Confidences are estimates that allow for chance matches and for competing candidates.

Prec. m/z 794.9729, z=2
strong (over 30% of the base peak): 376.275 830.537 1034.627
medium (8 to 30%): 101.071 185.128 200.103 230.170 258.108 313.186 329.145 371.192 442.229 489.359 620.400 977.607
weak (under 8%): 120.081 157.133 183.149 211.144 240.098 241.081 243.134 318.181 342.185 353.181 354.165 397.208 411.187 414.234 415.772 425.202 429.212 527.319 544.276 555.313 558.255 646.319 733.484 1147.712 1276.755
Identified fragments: 376.28: y1 +K(+229.16), 489.36: y2 +L, 620.40: y3 +M, 733.48: y4 +I, 830.54: y5 +P, 977.61: y6 +F, 1034.63: y7 +G, 1147.71: y8 +I, 1276.76: y9 +E, 185.13: b2 +LA, 313.19: b3 +Q, 442.23: b4 +E, 555.31: b5 +I, 425.20: b4-NH3, 157.13: a2, 414.23: a4, 527.32: a5, 183.15: int. PI-CO, 200.10: int. AQ, 211.14: int. PI, 240.10: int. QE-H2O, 243.13: int. EI, 258.11: int. QE, 318.18: int. IGF, 329.15: int. AQE, 342.19: int. PIM, 353.18: int. QEI-H2O, 371.19: int. QEI, 101.07: immonium Q, 120.08: immonium F, 230.17: tag ion
Matches: {"LAQEIGFPIMLK(+229.16)": "confident"}
Precursor mass error: +3.2 ppm
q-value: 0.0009
Order taken from the database: L1-A2

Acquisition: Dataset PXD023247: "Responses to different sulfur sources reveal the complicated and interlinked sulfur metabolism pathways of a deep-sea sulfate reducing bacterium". The sample comes from Oceanidesulfovibrio marinus. Experimental condition: run type: fraction series; strain: CS1; material: cells. The enzyme used for digestion was trypsin. Which instrument and fragmentation? Q Exactive Plus and HCD.